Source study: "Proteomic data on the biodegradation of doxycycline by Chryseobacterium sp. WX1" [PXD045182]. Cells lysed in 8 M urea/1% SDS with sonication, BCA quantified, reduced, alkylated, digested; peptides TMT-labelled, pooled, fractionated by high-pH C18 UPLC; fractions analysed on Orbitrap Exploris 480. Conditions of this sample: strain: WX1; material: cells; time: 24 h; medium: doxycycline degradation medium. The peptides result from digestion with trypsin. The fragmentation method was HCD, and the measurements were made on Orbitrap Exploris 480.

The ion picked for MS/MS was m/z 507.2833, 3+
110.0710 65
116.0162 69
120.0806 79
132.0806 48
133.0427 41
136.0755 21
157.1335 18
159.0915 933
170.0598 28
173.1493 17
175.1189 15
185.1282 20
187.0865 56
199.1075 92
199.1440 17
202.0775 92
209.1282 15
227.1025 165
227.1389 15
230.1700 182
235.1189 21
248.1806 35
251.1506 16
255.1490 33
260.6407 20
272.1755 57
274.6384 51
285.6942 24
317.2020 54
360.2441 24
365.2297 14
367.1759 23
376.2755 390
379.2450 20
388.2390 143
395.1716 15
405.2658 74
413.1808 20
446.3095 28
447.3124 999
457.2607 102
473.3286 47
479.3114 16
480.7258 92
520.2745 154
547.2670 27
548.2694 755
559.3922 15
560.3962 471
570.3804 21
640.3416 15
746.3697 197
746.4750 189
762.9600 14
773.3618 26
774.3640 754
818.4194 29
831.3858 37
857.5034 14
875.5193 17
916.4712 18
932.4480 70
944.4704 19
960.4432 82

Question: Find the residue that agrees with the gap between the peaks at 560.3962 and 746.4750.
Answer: With a residue mass of 186.0793, tryptophan (W) matches the gap of 186.0788.

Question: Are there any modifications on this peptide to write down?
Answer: Yes, record a TMT 6/10/11-plex tag on the N-terminus, carbamidomethylation on C3 and a TMT 6/10/11-plex tag on K9.

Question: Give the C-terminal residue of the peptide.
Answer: Lysine [K].

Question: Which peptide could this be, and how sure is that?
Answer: [+229.1629]-SAC[+57.0215]PEWLAK[+229.1629]
Chance of being right: 0.99

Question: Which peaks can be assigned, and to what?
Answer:
- immonium C(cam), 133.0427
- int(LA-CO), 157.1335
- immonium W, 159.0915
- int(LA), 185.1282
- int(PE-CO), 199.1075
- int(PE), 227.1025
- whole tag, 230.1700
- b1, 317.2020
- a2, 360.2441
- y4-NH3^2, 365.2297
- y1, 376.2755
- b2, 388.2390
- int(PEW-H2O), 395.1716
- int(PEW), 413.1808
- y2, 447.3124
- a3, 520.2745
- b3, 548.2694
- y3, 560.3962
- a5, 746.3697
- y4, 746.4750
- b5, 774.3640
- y5-H2O, 857.5034
- y5, 875.5193
- a6, 932.4480
- b6, 960.4432

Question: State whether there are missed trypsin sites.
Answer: The peptide contains none.

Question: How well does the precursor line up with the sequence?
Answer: That is an error of +0.7 ppm, since the calculated m/z is 507.2830.

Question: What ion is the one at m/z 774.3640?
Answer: The peak at m/z 774.3640 is assigned to b5, which represents the first 5 residues (SACPE), charge 1+.